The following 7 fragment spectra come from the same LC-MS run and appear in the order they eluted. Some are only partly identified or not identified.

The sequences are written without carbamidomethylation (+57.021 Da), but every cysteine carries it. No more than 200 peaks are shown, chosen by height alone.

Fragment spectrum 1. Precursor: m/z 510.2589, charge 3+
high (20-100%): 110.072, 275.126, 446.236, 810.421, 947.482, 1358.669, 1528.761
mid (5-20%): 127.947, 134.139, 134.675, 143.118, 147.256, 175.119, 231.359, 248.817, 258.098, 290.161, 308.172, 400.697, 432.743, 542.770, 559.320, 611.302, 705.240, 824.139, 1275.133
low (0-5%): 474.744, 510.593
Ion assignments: immonium H = 110.072; a2 = 143.118; y1 = 175.119; int HH = 275.126; b3-H2O = 290.161; b3 = 308.172; y4 = 446.236; y10++ = 542.770; y5 = 559.320; y11++ = 611.302; y8 = 810.421; y9 = 947.482; y12 = 1358.669; precursor = 1528.761
Candidate peptides:
1) GIHHHHGGHLGVDR | secure, 99%
Precursor mass error: -0.5 ppm | Intensity explained: 81% | Bonds covered: 8 of 13 | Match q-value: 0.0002 | Protein match: Hsp20/alpha crystallin superfamily protein (ACA1_209250, L8GZP5) | Observed mass: 1527.755 Da

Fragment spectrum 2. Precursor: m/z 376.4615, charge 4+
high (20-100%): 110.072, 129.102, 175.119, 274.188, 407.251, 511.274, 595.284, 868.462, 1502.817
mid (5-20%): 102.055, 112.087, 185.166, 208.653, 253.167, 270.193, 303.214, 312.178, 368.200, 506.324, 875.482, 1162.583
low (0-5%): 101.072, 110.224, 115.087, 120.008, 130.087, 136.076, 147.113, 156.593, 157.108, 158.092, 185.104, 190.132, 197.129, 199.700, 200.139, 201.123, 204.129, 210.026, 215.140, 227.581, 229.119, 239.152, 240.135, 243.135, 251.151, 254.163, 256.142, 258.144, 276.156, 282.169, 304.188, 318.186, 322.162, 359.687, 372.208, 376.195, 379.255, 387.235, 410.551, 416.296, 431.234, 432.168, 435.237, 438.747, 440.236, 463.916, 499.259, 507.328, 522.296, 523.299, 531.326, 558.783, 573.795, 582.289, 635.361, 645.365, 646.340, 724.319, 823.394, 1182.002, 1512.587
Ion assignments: immonium E = 102.055; immonium H = 110.072; immonium R-NH3 = 112.087; y1-H2O = 157.108; y1-NH3 = 158.092; y1 = 175.119; int VE-CO = 201.123; b3++ = 204.129; int VE = 229.119; b2-NH3 = 253.167; int PR = 254.163; b2 = 270.193; y2 = 274.188; b5++ = 318.186; b9+++ = 372.208; a3 = 379.255; b3 = 407.251; b10+++ = 410.551; y11+++ = 463.916; y8++ = 499.259; b4 = 506.324; b4 M+1 = 507.328; int PREPD = 595.284; b5 = 635.361; y7 = 868.462; precursor = 1502.817
Candidate peptides:
1) LRHVEPREPDVR | secure, 98%
Precursor mass error: +3.7 ppm | Intensity explained: 65% | Bonds covered: 8 of 11 | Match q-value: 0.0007 | Protein match: WH2 motif domain containing protein (ACA1_127630, L8GE17) | Observed mass: 1501.817 Da

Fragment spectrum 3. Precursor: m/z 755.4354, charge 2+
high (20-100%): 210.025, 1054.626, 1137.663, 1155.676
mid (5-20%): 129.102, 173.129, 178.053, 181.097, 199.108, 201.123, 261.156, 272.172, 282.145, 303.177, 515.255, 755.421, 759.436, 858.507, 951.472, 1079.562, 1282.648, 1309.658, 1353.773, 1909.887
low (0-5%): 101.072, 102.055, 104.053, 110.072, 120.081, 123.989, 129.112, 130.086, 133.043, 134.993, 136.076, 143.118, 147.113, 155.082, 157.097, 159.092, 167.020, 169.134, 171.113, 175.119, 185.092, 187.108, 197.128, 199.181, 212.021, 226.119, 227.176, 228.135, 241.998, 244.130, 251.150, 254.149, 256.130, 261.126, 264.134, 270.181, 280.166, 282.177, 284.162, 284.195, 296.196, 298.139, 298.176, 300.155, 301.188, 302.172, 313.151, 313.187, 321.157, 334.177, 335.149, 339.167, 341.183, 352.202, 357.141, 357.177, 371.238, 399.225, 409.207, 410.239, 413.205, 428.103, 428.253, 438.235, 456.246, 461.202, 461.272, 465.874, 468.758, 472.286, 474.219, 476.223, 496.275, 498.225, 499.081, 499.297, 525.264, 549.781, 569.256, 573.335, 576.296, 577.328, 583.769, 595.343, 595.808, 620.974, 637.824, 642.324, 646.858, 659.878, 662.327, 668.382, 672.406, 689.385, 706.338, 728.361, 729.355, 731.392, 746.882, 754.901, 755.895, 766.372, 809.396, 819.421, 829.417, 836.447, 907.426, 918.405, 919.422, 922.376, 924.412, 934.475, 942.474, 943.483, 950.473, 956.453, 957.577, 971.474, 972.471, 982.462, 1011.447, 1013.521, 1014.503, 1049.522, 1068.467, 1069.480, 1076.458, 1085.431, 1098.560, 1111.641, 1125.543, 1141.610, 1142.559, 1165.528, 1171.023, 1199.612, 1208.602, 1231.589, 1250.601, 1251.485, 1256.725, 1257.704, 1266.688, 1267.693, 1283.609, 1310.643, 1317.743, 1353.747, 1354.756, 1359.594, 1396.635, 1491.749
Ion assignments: a2 = 129.102; b2 = 157.097; int VP-CO = 169.134; int PT-CO = 171.113; int VT-CO = 173.129; y1 = 175.119; int PT-H2O = 181.097; int VS = 187.108; int VP = 197.128; int PT = 199.108; int VT = 201.123; b3 = 254.149; y2 = 272.172; int VPT-H2O = 280.166; int PTT-H2O = 282.145; int VTT-H2O = 284.162; int PVV = 296.196; int VPT = 298.176; int PTT = 300.155; int VTT = 302.172; y3 = 371.238; int VPTT = 399.225; a5 = 428.253; b5-H2O = 438.235; b5 = 456.246; y4 = 472.286; int PTTPV = 496.275; y5 = 573.335; int PTTPVV = 595.343; y13-H2O++ = 668.382; y6 = 672.406; y7 = 759.436; y8 = 858.507; y9 = 957.577; y10 = 1054.626; y11-H2O = 1137.663; y11 = 1155.676; y12 = 1256.725; b14-H2O = 1317.743; y13 = 1353.773
Candidate peptides:
1) GVPTTPVVSVTTVPR | secure, 99%
Precursor mass error: +0.0 ppm | Intensity explained: 57% | Bonds covered: 13 of 14 | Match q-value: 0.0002 | Protein match: C2 domain containing protein (ACA1_077030, L8GL98) | Observed mass: 1508.856 Da

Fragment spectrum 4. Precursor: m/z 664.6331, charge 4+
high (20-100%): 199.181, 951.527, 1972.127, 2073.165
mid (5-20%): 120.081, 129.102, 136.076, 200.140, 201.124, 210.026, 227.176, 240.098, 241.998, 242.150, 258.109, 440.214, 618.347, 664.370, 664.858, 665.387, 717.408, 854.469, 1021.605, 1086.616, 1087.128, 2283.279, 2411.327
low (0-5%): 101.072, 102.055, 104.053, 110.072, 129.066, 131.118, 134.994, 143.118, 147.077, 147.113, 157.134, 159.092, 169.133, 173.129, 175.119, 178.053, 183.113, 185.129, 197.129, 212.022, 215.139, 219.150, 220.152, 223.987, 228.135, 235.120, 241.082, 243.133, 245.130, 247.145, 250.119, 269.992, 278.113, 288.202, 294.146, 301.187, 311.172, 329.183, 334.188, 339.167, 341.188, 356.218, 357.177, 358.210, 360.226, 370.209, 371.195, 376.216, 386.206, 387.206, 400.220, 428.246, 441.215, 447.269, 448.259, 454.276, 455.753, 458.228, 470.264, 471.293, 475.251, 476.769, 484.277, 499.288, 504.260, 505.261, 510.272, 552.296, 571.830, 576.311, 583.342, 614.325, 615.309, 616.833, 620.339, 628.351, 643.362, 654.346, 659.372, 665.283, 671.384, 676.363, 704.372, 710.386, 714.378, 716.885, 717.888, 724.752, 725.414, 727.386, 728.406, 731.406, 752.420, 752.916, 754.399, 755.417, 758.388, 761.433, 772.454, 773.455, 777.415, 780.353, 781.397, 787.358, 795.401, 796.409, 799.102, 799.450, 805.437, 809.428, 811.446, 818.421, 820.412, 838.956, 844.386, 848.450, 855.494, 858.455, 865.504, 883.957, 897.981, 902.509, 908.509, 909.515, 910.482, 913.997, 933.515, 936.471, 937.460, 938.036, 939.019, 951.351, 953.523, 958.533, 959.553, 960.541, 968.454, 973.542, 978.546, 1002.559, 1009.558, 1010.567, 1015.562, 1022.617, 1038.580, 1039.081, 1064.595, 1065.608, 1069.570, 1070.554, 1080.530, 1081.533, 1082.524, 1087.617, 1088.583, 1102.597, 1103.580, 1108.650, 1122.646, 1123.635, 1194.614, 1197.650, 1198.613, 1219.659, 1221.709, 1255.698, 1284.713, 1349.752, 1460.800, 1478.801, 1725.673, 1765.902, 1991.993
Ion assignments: immonium Q = 101.072; immonium E = 102.055; immonium H = 110.072; y1-H2O = 129.102; y1 = 147.113; int PV-CO = 169.133; int VT-CO = 173.129; int VT-H2O = 183.113; int PV = 197.129; a2 = 199.181; int QV-CO = 200.140; int VT = 201.124; int IE-CO = 215.139; b2 = 227.176; int QV = 228.135; int PH = 235.120; int EQ-H2O = 240.098; int IE = 243.133; int EQ = 258.109; int QVT-H2O = 311.172; int QVT = 329.183; int PHV = 334.188; int EQV-H2O = 339.167; b3 = 356.218; int EQV = 357.177; y3-H2O = 358.210; int IEQ = 371.195; y3 = 376.216; int VIPH = 447.269; int EQVT = 458.228; int IEQV = 470.264; b4 = 484.277; y4 = 505.261; int PHVIE = 576.311; b5 = 583.342; y5 = 618.347; int PHVIEQ = 704.372; int PVVERE = 710.386; y6 = 717.408; y19+++ = 724.752; y7 = 854.469; y8-H2O = 933.515; y16++ = 938.036; y8 = 951.527; y19++ = 1086.616; y17 = 1972.127; y18 = 2073.165; y20-NH3 = 2283.279; y21-H2O = 2411.327
Candidate peptides:
1) IIEQVTPVVEREVVIPHVIEQTK | secure, 99%
Precursor mass error: +1.0 ppm | Intensity explained: 56% | Bonds covered: 13 of 22 | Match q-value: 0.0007 | Protein match: Uncharacterized protein (ACA1_182020, L8HA38) | Observed mass: 2654.503 Da
Probable second peptide in the scan: FVIGDPSYFPGK (2+, m/z 663.84): b2 = 247.145; y3 = 301.187; b3 = 360.226; y4 = 448.259; y7 = 795.401; y10 = 1080.530

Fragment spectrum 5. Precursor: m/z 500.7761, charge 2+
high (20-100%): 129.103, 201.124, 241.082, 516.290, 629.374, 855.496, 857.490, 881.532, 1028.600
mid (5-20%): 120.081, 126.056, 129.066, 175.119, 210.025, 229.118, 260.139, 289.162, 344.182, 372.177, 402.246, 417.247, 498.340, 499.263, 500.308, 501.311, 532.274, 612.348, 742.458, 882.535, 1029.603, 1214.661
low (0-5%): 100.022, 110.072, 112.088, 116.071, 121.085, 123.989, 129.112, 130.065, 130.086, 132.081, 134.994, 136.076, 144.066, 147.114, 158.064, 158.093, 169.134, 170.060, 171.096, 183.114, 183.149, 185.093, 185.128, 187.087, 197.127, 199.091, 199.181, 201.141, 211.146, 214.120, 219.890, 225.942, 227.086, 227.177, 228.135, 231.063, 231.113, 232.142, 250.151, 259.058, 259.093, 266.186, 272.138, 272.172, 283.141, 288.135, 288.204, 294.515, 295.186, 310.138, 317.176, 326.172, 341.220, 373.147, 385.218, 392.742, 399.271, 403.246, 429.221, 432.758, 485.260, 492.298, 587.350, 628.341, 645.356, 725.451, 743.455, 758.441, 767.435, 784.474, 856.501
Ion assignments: immonium R-NH3 = 112.088; a1 = 116.071; b1 = 144.066; y1-NH3 = 158.093; y1 = 175.119; int IL-CO = 199.181; int DI-CO = 201.124; int IL = 227.177; int LN = 228.135; int DI = 229.118; y2 = 232.142; b2-H2O = 241.082; b2 = 259.093; y3-NH3 = 272.138; y3 = 289.162; int ILN = 341.220; a3 = 344.182; b3 = 372.177; y4-NH3 = 385.218; y4 = 402.246; y4 M+1 = 403.246; b4 = 485.260; y5 = 516.290; y6-NH3 = 612.348; y6 = 629.374; y7 = 742.458; y7 M+1 = 743.455; y8 = 857.490
Candidate peptides:
1) [Acetyl]-TDILNLGGR | secure, 99%
Precursor mass error: +2.7 ppm | Intensity explained: 52% | Bonds covered: 8 of 8 | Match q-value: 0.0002 | Protein match: Protein translation factor, putative (ACA1_374520, L8GHP9) | Observed mass: 999.538 Da

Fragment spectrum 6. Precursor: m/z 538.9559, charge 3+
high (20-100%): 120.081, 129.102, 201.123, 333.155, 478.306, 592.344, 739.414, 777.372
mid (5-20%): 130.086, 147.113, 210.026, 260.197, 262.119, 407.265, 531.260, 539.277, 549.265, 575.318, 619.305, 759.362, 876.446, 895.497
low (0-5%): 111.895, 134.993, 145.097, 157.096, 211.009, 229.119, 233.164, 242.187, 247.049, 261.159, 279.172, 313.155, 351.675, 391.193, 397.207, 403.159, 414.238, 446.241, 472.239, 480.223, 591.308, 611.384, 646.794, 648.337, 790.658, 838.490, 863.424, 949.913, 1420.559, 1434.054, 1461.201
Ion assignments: immonium F = 120.081; y1-H2O = 129.102; y1-NH3 = 130.086; y1 = 147.113; int GV = 157.096; a2 = 201.123; b2 = 229.119; int FL-CO = 233.164; y2-H2O = 242.187; y2 = 260.197; int FL = 261.159; int FN = 262.119; int FNA = 333.155; b6-H2O++ = 351.675; y3 = 407.265; int NAFL = 446.241; b4 = 472.239; y4 = 478.306; int FNAF = 480.223; y5-NH3 = 575.318; y5 = 592.344; b5 = 619.305; y6 = 739.414; b7-H2O = 759.362; b7 = 777.372; y7 = 838.490; b8 = 876.446; y8 = 895.497
Candidate peptides:
1) DLKDFTGVFNAFLK | secure, 99%
Precursor mass error: +0.3 ppm | Intensity explained: 81% | Bonds covered: 11 of 13 | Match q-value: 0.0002 | Protein match: UTP--glucose-1-phosphate uridylyltransferase (ACA1_036900, L8H358) | Observed mass: 1613.846 Da

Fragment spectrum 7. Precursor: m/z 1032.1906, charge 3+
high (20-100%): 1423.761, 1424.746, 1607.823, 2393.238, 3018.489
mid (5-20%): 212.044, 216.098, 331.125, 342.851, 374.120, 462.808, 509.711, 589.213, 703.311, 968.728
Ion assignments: b2 = 216.098; b3 = 331.125; int DEE = 374.120; b5 = 589.213; y13 = 1423.761; y24 = 2393.238
Candidate peptides:
1) SQDEEIGDGTTGVVVLAGALLEHAESLLDR | uncertain, 60%
Observed mass: 3093.550 Da

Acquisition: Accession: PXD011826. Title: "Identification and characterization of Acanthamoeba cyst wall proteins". Biological source: Acanthamoeba castellanii str. Neff. Cysts bead-beaten, cyst walls purified on Percoll gradient and membrane filtration, reduced, alkylated, trypsin or chymotrypsin digestion; C18 nanoUPLC, 2-40% ACN gradient 40 or 90 min, Q Exactive or Q Exactive HF, data-dependent. Recorded for this sample: strain: Neff; material: purified mature cyst walls. Proteins were cut into peptides with trypsin.